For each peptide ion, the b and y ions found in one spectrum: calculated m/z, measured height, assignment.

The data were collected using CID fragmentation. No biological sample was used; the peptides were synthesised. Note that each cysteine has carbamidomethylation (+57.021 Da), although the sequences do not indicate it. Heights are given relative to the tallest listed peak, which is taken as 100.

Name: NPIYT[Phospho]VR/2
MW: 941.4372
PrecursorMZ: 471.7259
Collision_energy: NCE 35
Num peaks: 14
175.119 14 y1
212.103 18 b2
274.187 26 y2
309.636 5 y4 2+
325.187 55 b3
366.178 39 y5 2+
414.704 100 y6 2+
455.201 45 y3
488.250 6 b4
618.265 81 y4
669.264 5 b5
731.349 25 y5
768.333 5 b6
828.402 2 y6

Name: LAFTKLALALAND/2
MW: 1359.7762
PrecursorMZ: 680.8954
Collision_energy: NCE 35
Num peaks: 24
248.088 16 y2
319.125 25 y3
332.197 1 b3
432.209 47 y4
433.245 11 b4
465.295 4 b9 2+
503.246 48 y5
521.837 11 b10 2+
557.355 19 b11 2+
561.340 9 b5
588.835 19 y11 2+
614.377 25 b12 2+
616.330 49 y6
624.353 83 y12 2+
674.424 4 b6
745.461 49 b7
800.451 9 y8
858.545 85 b8
928.546 7 y9
929.582 100 b9
1029.594 7 y10
1042.666 77 b10
1113.703 28 b11
1176.662 3 y11

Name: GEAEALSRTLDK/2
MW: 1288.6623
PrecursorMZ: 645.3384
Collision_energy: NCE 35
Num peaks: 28
187.071 4 b2
258.108 14 b3
262.140 17 y2
360.206 4 y6 2+
375.224 7 y3
387.151 6 b4
407.706 2 b8 2+
416.748 3 y7 2+
452.267 20 y8 2+
458.188 13 b5
476.271 10 y4
514.772 12 b10 2+
516.788 17 y9 2+
552.306 100 y10 2+
571.272 17 b6
572.286 9 b11 2+
616.828 14 y11 2+
632.373 15 y5
658.304 3 b7
719.405 51 y6
814.405 21 b8
832.489 39 y7
903.526 49 y8
915.453 12 b9
1028.537 37 b10
1032.568 10 y9
1103.605 9 y10
1143.564 62 b11

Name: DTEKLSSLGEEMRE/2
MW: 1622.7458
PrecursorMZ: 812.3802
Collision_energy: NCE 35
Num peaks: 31
304.162 4 y2
346.124 3 b3
435.202 13 y3
437.729 5 b8 2+
466.240 3 b9 2+
474.219 8 b4
475.716 2 y8 2+
530.761 2 b10 2+
564.245 13 y4
575.774 2 y10 2+
587.304 25 b5
595.283 2 b11 2+
639.822 29 y11 2+
660.803 3 b12 2+
674.336 17 b6
693.287 11 y5
704.343 14 y12 2+
738.854 56 b13 2+
750.309 59 y6
754.867 60 y13 2+
761.368 5 b7
863.393 21 y7
874.452 10 b8
931.473 4 b9
950.425 34 y8
1037.457 100 y9
1060.516 5 b10
1150.541 54 y10
1189.558 8 b11
1278.636 5 y11
1320.599 2 b12

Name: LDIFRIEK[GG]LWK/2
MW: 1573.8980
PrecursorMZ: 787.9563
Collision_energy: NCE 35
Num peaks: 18
333.192 12 y2
446.276 6 y3
543.825 1 y7 2+
565.322 3 b8 2+
617.359 6 y8 2+
621.864 5 b9 2+
645.372 7 b5
673.901 100 y9 2+
688.414 14 y4
714.904 9 b10 2+
731.414 12 y10 2+
758.456 6 b6
817.457 1 y5
887.499 24 b7
930.541 3 y6
1129.636 12 b8
1242.720 24 b9
1428.800 11 b10

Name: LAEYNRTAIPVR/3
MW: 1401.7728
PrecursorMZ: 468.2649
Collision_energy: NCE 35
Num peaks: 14
185.128 9 b2
186.124 2 y3 2+
314.171 2 b3
371.240 13 y3
406.759 2 y7 2+
424.717 2 b7 2+
460.235 3 b8 2+
484.324 4 y4
516.777 4 b9 2+
545.312 11 y9 2+
555.361 2 y5
609.833 100 y10 2+
645.352 14 y11 2+
919.463 2 b8

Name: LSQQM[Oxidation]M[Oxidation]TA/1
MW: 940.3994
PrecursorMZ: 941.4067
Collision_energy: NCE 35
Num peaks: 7
485.173 39 y4
604.276 41 b5
613.232 17 y5
741.291 50 y6
751.311 59 b6
828.323 36 y7
852.359 100 b7

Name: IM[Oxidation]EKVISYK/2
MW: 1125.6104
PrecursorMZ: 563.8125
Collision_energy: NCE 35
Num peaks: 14
261.127 8 b2
310.176 12 y2
390.169 12 b3
397.208 42 y3
507.270 88 y8 2+
510.292 50 y4
518.264 8 b4
609.361 25 y5
617.333 17 b5
730.417 29 b6
737.456 29 y6
817.449 12 b7
866.498 100 y7
980.512 21 b8

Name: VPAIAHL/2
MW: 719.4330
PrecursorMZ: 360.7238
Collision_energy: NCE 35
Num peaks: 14
132.102 2 y1
197.128 10 b2
227.145 5 y4 2+
262.663 2 y5 2+
268.166 2 b3
269.161 2 y2
295.176 6 b6 2+
311.190 100 y6 2+
340.198 15 y3
381.250 3 b4
453.282 5 y4
524.319 24 y5
589.346 4 b6
621.372 14 y6

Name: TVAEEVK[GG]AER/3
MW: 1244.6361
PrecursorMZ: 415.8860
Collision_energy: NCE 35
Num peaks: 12
175.119 1 y1
201.123 10 b2
304.162 1 y2
309.172 4 y4 2+
358.706 2 y5 2+
375.199 5 y3
401.203 1 b4
423.227 2 y6 2+
487.749 1 y7 2+
523.267 100 y8 2+
572.801 1 y9 2+
617.337 1 y4